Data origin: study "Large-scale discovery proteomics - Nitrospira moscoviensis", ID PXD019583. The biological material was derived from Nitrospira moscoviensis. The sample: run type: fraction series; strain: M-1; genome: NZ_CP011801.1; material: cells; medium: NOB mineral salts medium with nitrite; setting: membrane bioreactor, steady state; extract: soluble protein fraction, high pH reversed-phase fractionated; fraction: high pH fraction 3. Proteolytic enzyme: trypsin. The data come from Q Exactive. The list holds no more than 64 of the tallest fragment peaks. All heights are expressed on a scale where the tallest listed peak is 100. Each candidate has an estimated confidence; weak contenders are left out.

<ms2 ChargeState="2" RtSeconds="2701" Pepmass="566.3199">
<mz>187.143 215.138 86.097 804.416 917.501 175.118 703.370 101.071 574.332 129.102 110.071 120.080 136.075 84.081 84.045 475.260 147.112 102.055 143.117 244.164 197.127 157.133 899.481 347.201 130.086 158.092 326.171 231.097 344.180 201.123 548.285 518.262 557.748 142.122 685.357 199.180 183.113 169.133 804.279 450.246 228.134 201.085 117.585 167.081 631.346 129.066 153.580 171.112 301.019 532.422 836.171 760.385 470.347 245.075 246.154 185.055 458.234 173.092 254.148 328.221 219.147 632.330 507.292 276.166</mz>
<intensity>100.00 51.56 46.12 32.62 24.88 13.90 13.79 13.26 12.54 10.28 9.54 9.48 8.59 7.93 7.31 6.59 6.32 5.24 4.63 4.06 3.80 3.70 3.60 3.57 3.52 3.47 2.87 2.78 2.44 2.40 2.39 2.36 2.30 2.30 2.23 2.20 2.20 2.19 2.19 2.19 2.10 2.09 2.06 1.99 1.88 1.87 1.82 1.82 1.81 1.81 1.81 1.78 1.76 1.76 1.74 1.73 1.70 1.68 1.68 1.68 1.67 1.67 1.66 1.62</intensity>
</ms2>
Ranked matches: {"TLLTEVQTAR": 0.99}
Mods: none | Molecular formula: C48H86N14O17 | Matched intensity: 75% | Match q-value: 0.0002 | From protein: RNA polymerase sigma factor (rpoD, A0A0K2G796) | Location: 181-190 | Organism: Nitrospira moscoviensis | Measured neutral mass: 1130.625 Da
Annotation: 84.05 imm E-18 | 86.10 imm L/I | 101.07 imm Q | 102.06 imm E | 158.09 y1-17 | 173.09 internal TA | 175.12 y1 | 187.14 a2 | 197.13 b2-18 | 215.14 b2 | 228.13 internal VQ | 231.10 internal TE | 246.15 y2 | 326.17 internal LTE-18 | 328.22 b3 | 344.18 internal LTE | 347.20 y3 | 450.25 y8-18^2 | 458.23 y4-17 | 475.26 y4 | 574.33 y5 | 685.36 y6-18 | 703.37 y6 | 804.42 y7 | 899.48 y8-18 | 917.50 y8